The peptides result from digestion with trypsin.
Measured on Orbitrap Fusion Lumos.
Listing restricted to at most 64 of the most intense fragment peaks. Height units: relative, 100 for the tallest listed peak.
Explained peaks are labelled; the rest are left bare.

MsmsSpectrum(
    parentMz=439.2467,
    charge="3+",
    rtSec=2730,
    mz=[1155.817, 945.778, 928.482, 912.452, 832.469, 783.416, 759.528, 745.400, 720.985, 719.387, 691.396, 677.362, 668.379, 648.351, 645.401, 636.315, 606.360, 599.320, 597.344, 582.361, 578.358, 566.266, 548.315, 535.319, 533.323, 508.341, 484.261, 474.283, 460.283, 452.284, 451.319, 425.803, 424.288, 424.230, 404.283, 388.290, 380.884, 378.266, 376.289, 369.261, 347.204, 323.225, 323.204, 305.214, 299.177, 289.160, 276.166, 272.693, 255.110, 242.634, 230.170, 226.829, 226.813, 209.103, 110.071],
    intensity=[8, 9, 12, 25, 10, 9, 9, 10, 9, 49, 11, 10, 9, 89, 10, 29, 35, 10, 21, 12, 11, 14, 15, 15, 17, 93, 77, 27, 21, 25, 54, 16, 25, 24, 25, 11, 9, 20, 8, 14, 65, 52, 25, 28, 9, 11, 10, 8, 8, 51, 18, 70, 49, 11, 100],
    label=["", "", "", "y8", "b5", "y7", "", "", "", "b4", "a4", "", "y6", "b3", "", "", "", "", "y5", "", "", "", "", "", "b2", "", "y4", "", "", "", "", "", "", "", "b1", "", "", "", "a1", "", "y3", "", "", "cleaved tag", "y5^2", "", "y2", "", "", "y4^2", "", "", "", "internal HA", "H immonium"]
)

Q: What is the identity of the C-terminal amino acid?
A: Arginine, symbol R.

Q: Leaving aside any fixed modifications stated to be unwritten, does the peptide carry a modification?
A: Yes, it carries a TMTpro tag on the N-terminus.

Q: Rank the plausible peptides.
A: (tmtpro)-VEDALHATR
Certainty: 0.99

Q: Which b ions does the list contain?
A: b1, b2, b3, b4 and b5.

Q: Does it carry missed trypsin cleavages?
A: None were missed.

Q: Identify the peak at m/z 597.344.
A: You are looking at y5 at m/z 597.344, which corresponds to the last 5 residues (LHATR), charge 1+.